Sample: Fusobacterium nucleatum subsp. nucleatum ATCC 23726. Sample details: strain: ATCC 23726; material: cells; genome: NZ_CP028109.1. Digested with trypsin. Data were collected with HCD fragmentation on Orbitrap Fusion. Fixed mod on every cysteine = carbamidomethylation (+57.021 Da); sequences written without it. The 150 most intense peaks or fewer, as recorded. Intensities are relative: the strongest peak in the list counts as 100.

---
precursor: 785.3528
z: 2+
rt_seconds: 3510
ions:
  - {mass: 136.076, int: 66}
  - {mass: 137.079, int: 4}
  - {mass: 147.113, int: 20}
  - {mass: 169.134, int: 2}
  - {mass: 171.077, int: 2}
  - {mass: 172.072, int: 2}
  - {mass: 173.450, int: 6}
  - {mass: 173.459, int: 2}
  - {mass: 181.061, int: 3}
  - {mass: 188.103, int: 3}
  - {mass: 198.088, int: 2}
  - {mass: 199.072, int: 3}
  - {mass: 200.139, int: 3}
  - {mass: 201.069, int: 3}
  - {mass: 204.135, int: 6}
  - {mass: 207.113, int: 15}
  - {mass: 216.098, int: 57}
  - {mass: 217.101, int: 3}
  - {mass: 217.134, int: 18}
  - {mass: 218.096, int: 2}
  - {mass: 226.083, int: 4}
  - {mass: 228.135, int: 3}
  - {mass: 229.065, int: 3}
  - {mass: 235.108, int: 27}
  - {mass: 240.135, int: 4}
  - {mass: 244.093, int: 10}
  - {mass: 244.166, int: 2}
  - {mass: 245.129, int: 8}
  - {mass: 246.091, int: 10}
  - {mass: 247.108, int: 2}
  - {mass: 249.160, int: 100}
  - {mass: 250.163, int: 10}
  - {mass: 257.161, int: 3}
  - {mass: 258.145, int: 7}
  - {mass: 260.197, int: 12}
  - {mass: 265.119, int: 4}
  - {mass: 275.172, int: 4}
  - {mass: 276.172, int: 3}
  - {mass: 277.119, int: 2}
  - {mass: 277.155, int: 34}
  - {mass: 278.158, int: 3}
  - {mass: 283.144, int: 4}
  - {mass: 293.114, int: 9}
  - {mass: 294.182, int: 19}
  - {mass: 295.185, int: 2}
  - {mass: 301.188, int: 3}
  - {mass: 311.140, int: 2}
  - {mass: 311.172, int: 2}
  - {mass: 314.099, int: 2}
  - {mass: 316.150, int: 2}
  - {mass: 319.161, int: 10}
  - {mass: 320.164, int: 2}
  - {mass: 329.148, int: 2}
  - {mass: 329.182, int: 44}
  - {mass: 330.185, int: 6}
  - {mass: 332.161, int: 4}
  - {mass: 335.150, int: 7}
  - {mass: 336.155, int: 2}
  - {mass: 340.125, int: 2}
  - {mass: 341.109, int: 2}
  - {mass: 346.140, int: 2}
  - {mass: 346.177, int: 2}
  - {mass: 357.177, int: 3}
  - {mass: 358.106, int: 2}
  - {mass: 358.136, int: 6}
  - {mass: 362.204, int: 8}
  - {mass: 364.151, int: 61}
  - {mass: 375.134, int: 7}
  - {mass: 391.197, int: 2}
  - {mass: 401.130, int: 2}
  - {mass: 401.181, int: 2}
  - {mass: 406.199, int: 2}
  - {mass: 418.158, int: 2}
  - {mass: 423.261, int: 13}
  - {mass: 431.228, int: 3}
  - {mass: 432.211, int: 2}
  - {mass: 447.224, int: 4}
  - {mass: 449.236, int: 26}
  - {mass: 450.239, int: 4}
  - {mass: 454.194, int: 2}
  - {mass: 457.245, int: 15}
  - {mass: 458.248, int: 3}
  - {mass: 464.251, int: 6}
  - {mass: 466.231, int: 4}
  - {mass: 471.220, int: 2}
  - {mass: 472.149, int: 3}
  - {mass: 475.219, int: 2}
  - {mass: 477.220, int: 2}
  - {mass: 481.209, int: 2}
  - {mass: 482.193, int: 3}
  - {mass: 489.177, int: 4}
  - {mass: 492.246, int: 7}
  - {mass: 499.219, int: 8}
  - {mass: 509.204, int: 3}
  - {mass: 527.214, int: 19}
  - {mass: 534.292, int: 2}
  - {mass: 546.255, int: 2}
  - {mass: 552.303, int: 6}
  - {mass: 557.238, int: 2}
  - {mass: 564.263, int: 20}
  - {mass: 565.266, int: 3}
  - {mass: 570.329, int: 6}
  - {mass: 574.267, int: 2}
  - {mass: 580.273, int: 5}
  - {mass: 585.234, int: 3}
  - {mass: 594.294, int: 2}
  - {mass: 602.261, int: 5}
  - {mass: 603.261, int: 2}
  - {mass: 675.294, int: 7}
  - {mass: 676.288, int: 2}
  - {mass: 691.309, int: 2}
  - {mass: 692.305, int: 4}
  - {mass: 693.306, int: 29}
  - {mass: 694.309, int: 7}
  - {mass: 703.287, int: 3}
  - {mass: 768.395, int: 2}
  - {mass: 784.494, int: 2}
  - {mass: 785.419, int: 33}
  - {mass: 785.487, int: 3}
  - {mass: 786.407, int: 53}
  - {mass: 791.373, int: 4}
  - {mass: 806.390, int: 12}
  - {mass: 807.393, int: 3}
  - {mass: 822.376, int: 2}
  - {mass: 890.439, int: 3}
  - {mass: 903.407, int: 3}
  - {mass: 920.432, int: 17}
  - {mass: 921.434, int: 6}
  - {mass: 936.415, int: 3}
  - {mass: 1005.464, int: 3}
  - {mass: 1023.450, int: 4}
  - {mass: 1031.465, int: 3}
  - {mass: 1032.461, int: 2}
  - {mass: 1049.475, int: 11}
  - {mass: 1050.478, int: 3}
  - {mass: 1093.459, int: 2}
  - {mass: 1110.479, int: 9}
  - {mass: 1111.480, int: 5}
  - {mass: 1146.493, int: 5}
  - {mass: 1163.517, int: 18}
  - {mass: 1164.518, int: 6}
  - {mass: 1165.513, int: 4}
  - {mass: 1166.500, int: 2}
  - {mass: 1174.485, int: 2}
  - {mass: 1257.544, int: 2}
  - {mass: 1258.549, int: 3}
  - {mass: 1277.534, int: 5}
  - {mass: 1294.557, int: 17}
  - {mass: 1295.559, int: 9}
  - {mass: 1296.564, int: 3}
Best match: TNPFSSNNQNFDGK [90%]
Monoisotopic mass: 1568.6855 Da
Error: +3.5 ppm
Matched intensity: 12%
Cleavages seen: 11 of 13
Protein: TonB-dependent receptor plug domain protein (HMPREF0397_0113, D5RA78)
Position in protein: 492-505
Organism: Fusobacterium nucleatum
Order not shown by the fragments: T1-N2, N8-Q9
Fragment matches:
  216.098 b2
  147.113 y1
  319.161 y3
  1110.479 y10
  204.135 y2
  1111.480 y10 13C
  580.273 y5
  1023.450 y9
  466.231 y4
  199.072 b2-NH3
  936.415 y8
  188.103 a2
  217.101 b2 13C
  1258.549 y11 13C
  198.088 b2-H2O
  1093.459 y10-NH3
  320.164 y3 13C
  1257.544 y11
  822.376 y7
  691.309 y6-NH3